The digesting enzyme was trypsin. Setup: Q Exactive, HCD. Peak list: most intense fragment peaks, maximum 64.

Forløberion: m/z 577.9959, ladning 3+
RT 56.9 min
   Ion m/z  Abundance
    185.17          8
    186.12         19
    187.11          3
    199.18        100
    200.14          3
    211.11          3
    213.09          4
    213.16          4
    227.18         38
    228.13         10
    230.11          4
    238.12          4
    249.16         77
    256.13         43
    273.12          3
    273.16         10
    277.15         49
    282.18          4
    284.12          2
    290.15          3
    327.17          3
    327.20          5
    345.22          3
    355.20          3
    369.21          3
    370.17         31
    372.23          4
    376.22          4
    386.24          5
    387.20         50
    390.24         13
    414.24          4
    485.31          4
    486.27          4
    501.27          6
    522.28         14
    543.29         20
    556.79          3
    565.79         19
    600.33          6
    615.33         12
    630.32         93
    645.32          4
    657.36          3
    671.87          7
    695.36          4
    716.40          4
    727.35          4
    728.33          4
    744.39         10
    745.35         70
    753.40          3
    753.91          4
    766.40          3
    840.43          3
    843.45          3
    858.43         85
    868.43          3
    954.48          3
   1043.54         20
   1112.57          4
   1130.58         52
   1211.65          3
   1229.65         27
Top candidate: LIYLVSK(cam)LDSGVPDR
How sure: strong
Other possibilities: none in contention
Molecular formula: C78H130N20O24 | Monoisotopic mass: 1730.9567 Da | Precursor mass error: +5.3 ppm | Explained intensity: 85% | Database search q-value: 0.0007 | Order not fixed by the main ion series: D14-R15
Labelled peaks:
| m/z | ion |
|---|---|
| 185.17 | internal LV-CO |
| 187.11 | internal VS |
| 199.18 | a2 |
| 213.09 | internal PD |
| 213.16 | internal LV |
| 227.18 | b2 |
| 249.16 | internal IY-CO |
| 273.12 | y2-NH3 |
| 273.16 | internal SK(cam) |
| 277.15 | internal IY |
| 290.15 | y2 |
| 370.17 | y3-NH3 |
| 372.23 | b3-H2O |
| 376.22 | internal YLV |
| 386.24 | internal SK(cam)L |
| 387.20 | y3 |
| 390.24 | b3 |
| 414.24 | internal K(cam)LD |
| 485.31 | b4-H2O |
| 486.27 | y4 |
| 501.27 | internal SK(cam)LD |
| 522.28 | y9(2+) |
| 543.29 | y5 |
| 556.79 | y10-H2O(2+) |
| 565.79 | y10(2+) |
| 615.33 | y11(2+) |
| 630.32 | y6 |
| 671.87 | y12(2+) |
| 745.35 | y7 |
| 753.40 | y13(2+) |
| 753.91 | y13(2+)+i |
| 840.43 | y8-H2O |
| 858.43 | y8 |
| 1043.54 | y9 |
| 1112.57 | y10-H2O |
| 1130.58 | y10 |
| 1211.65 | y11-H2O |
| 1229.65 | y11 |